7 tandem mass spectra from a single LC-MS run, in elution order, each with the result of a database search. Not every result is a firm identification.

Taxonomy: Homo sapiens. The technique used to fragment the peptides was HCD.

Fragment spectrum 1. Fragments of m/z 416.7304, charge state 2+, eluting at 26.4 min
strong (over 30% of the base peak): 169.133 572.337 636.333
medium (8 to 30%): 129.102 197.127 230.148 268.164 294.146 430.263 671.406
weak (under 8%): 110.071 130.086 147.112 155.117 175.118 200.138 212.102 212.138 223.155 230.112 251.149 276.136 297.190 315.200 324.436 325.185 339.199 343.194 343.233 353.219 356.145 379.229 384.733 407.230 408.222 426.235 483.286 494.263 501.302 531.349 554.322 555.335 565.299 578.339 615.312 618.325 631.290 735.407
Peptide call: PVAASIM(ox)K
P(correct): 99%
Modified residues: oxidation on M7
Chemical formula: C36H65N9O11S
Protein match: UBX domain-containing protein 6 (UBXN6, Q9BZV1)
Location: 153-160
Annotated peaks: 147.112: y1; 294.146: y2; 407.230: y3; 494.263: y4; 565.299: y5; 636.333: y6; 735.407: y7; 197.127: b2; 268.164: b3; 339.199: b4; 426.235: b5; 129.102: y1-H2O; 130.086: y1-NH3; 230.148: y2-CH4SO; 276.136: y2-H2O; 343.233: y3-CH4SO; 430.263: y4-CH4SO; 501.302: y5-CH4SO; 572.337: y6-CH4SO; 618.325: y6-H2O; 671.406: y7-CH4SO; 169.133: a2; 384.733: prec-CH4SO^2; 408.222: prec-NH3^2; 212.102: internal AAS-H2O; 230.112: internal AAS; 343.194: internal AASI

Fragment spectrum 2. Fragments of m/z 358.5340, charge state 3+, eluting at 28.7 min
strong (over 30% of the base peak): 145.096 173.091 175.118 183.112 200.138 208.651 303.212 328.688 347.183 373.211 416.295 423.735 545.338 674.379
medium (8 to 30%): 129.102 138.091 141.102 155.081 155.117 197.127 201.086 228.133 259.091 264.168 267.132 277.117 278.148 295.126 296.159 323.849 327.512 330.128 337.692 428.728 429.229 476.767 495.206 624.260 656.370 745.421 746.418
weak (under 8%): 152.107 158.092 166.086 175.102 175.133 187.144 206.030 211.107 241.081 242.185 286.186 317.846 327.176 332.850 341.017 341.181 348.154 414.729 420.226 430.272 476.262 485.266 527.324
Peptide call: NLTAEEIKR
P(correct): 99%
Modified residues: none
Chemical formula: C45H80N14O16
Protein match: UBX domain-containing protein 6 (UBXN6, Q9BZV1)
Location: 294-302
Annotated peaks: 175.118: y1; 303.212: y2; 152.107: y2^2; 416.295: y3; 208.651: y3^2; 545.338: y4; 674.379: y5; 337.692: y5^2; 745.421: y6; 373.211: y6^2; 423.735: y7^2; 228.133: b2; 158.092: y1-NH3; 286.186: y2-NH3; 527.324: y4-H2O; 264.168: y4-H2O^2; 656.370: y5-H2O; 328.688: y5-H2O^2; 414.729: y7-H2O^2; 211.107: b2-NH3; 200.138: a2; 145.096: internal TA-CO; 155.081: internal TA-H2O; 173.091: internal TA; 201.086: internal AE; 241.081: internal EE-H2O; 242.185: internal IK; 259.091: internal EE; 330.128: internal AEE

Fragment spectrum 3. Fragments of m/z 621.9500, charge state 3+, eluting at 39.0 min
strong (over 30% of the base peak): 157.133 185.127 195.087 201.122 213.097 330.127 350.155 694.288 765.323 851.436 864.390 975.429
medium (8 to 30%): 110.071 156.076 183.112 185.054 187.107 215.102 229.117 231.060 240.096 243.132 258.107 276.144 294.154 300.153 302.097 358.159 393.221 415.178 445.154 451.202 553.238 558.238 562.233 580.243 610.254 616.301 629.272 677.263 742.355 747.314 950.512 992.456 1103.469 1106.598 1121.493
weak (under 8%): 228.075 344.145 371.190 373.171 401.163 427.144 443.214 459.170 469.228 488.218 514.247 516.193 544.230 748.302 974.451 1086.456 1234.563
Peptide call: LADDVDLEQVANETHGH at M+1
P(correct): 90%
Modified residues: none
Chemical formula: C77H119N23O31
Protein match: Transitional endoplasmic reticulum ATPase (VCP, P55072)
Location: 390-406
Annotated peaks: 156.076: y1; 213.097: y2; 350.155: y3; 451.202: y4; 580.243: y5; 694.288: y6; 765.323: y7; 864.390: y8; 992.456: y9; 1121.493: y10; 1234.563: y11; 185.127: b2; 300.153: b3; 415.178: b4; 514.247: b5; 629.272: b6; 742.355: b7; 195.087: y2-H2O; 562.233: y5-H2O; 677.263: y6-NH3; 747.314: y7-H2O; 748.302: y7-NH3; 975.429: y9-NH3; 488.218: y9-NH3^2; 1103.469: y10-H2O; 157.133: a2; 187.107: internal DV-CO; 201.122: internal DL-CO; 215.102: internal DV; 229.117: internal DL; 231.060: internal DD; 240.096: internal EQ-H2O; 243.132: internal LE; 258.107: internal EQ; 302.097: internal ADD; 330.127: internal DDV; 358.159: internal DLE; 371.190: internal LEQ; 401.163: internal ADDV; 443.214: internal DVDL; 445.154: internal DDVD; 110.071: Imm-H

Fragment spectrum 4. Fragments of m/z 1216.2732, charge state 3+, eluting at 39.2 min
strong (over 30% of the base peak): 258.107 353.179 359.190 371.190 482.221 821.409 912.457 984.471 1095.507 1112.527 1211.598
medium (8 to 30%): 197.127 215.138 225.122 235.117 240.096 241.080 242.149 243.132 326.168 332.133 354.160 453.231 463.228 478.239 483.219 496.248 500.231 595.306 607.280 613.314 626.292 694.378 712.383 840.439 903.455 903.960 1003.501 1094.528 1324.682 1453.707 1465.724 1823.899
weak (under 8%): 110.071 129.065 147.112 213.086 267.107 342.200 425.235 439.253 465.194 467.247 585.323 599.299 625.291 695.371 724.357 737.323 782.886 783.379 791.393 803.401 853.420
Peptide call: PQVTWEDIGGLEDVKRELQELVQYPVEHPDK
P(correct): 80%
Also possible: QPVTWEDIGGLEDVKRELQELVQYPVEHPDK 10%
These differ by one swap of neighbours.
Annotated peaks, taking the likeliest candidate: 147.112: y1; 359.190: y3; 496.248: y4; 625.291: y5; 724.357: y6; 821.409: y7; 984.471: y8; 1112.527: y9; 1211.598: y10; 1324.682: y11; 791.393: y13^2; 1823.899: b16; 912.457: b16^2; 478.239: y4-H2O; 607.280: y5-H2O; 803.401: y7-H2O; 1094.528: y9-H2O; 1095.507: y9-NH3; 782.886: y13-NH3^2; 903.455: b16-H2O^2; 197.127: internal PV; 213.086: internal PD; 215.138: internal LE-CO; 225.122: internal LE-H2O; 235.117: internal HP; 240.096: internal QE-H2O; 242.149: internal LQ; 243.132: internal LE; 258.107: internal QE; 267.107: internal EH; 326.168: internal PVE; 342.200: internal ELV; 353.179: internal ELQ-H2O; 371.190: internal ELQ; 463.228: internal PVEH; 500.231: internal ELQE; 110.071: Imm-H; 903.960: b16-H2O^2 13C

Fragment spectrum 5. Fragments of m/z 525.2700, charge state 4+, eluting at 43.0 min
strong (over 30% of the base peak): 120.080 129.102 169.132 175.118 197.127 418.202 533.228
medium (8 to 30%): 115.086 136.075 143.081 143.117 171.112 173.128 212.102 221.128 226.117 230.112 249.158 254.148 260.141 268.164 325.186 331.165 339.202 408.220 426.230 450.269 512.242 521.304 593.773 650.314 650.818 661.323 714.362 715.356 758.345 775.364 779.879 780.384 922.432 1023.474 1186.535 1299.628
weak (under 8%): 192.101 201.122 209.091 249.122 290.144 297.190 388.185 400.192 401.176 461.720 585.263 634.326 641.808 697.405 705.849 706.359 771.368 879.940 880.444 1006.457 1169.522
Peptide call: PVAASIMKIYTFNKDQDR at M+1
P(correct): 90%
Modified residues: none
Chemical formula: C93H149N25O28S
Protein match: UBX domain-containing protein 6 (UBXN6, Q9BZV1)
Location: 153-170
Annotated peaks: 175.118: y1; 290.144: y2; 418.202: y3; 533.228: y4; 661.323: y5; 331.165: y5^2; 775.364: y6; 388.185: y6^2; 922.432: y7; 461.720: y7^2; 1023.474: y8; 512.242: y8^2; 1186.535: y9; 593.773: y9^2; 1299.628: y10; 650.314: y10^2; 714.362: y11^2; 779.879: y12^2; 879.940: y14^2; 634.326: y16^3; 197.127: b2; 268.164: b3; 339.202: b4; 426.230: b5; 400.192: y3-H2O; 401.176: y3-NH3; 758.345: y6-NH3; 1006.457: y8-NH3; 1169.522: y9-NH3; 585.263: y9-NH3^2; 641.808: y10-NH3^2; 705.849: y11-NH3^2; 771.368: y12-NH3^2; 408.220: b5-H2O; 521.304: b6-H2O; 169.132: a2; 115.086: internal AA-CO; 143.081: internal AA; 143.117: internal VA-CO; 171.112: internal VA; 173.128: internal SI-CO; 201.122: internal SI; 212.102: internal AAS-H2O; 221.128: internal TF-CO; 230.112: internal AAS; 249.122: internal TF; 260.141: internal MK; 120.080: Imm-F; 136.075: Imm-Y; 650.818: y10^2 13C; 780.384: y12^2 13C; 880.444: y14^2 13C

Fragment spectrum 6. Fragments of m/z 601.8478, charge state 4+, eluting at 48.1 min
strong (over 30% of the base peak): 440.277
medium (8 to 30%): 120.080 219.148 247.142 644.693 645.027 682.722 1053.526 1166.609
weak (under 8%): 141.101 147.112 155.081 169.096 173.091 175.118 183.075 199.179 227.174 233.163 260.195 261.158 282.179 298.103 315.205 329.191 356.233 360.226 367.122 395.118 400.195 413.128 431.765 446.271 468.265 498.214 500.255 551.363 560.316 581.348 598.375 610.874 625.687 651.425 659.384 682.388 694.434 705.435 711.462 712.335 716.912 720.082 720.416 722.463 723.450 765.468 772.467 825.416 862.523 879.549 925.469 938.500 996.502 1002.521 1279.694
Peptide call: VFIIGATNRPDIIDPAILRPGR
P(correct): 99%
Modified residues: none
Chemical formula: C109H182N32O29
Protein match: Transitional endoplasmic reticulum ATPase (VCP, P55072)
Location: 617-638
Annotated peaks: 175.118: y1; 329.191: y3; 598.375: y5; 711.462: y6; 356.233: y6^2; 879.549: y8; 440.277: y8^2; 610.874: y11^2; 716.912: y13^2; 625.687: y17^3; 644.693: y18^3; 682.388: y19^3; 720.082: y20^3; 247.142: b2; 360.226: b3; 468.265: y4-NH3; 581.348: y5-NH3; 694.434: y6-NH3; 765.468: y7-NH3; 862.523: y8-NH3; 431.765: y8-NH3^2; 659.384: y12-H2O^2; 219.148: a2; 141.101: internal PA-CO; 155.081: internal PG; 169.096: internal PA; 173.091: internal AT; 199.179: internal II-CO; 227.174: internal II; 233.163: internal FI-CO; 261.158: internal FI; 282.179: internal PAI; 551.363: internal PAILR; 120.080: Imm-F; 645.027: y18^3 13C; 682.722: y19^3 13C; 720.416: y20^3 13C

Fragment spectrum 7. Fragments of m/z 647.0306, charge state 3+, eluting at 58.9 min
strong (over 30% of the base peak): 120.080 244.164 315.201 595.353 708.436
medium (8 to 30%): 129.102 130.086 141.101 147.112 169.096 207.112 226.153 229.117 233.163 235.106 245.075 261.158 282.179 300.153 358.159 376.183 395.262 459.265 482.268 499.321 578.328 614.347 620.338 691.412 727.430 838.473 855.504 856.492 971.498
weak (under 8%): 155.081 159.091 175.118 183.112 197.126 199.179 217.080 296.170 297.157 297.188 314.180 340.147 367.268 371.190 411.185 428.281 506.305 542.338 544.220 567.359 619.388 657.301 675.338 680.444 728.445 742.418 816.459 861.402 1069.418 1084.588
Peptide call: KNAPAIIFIDELDAIAPK
P(correct): 99%
Modified residues: none
Chemical formula: C90H147N21O26
Protein match: Transitional endoplasmic reticulum ATPase (VCP, P55072)
Location: 295-312
Annotated peaks: 147.112: y1; 244.164: y2; 315.201: y3; 428.281: y4; 499.321: y5; 614.347: y6; 727.430: y7; 971.498: y9; 1084.588: y10; 314.180: b3; 482.268: b5; 595.353: b6; 708.436: b7; 855.504: b8; 129.102: y1-H2O; 130.086: y1-NH3; 226.153: y2-H2O; 297.188: y3-H2O; 296.170: b3-H2O; 297.157: b3-NH3; 578.328: b6-NH3; 691.412: b7-NH3; 838.473: b8-NH3; 567.359: a6; 680.444: a7; 141.101: internal AP-CO; 169.096: internal AP; 217.080: internal DE-CO; 229.117: internal ID; 233.163: internal IF-CO; 245.075: internal DE; 261.158: internal IF; 282.179: internal PAI; 300.153: internal LDA; 340.147: internal IDE-H2O; 358.159: internal IDE; 371.190: internal DAIA; 376.183: internal FID; 395.262: internal PAII; 120.080: Imm-F